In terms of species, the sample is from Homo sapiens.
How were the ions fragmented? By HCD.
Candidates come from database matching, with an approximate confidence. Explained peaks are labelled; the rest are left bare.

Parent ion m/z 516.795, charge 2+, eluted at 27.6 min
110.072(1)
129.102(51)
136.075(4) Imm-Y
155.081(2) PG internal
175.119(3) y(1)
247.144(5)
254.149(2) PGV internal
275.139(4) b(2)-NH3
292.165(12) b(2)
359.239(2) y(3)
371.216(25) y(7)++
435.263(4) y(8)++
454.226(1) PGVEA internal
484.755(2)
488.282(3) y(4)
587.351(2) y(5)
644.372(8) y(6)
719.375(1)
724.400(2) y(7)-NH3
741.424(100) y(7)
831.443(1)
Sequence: YKPGVEAIR
Confidence: firm
Also possible: none found
Modifications: none
Formula: C47H77N13O13
Share of listed intensity explained: 74%
Backbone bonds with an ion: 7 of 8
Organism: Homo sapiens
Observed mass: 1031.575 Da
Stretches of unproven order: A7-I8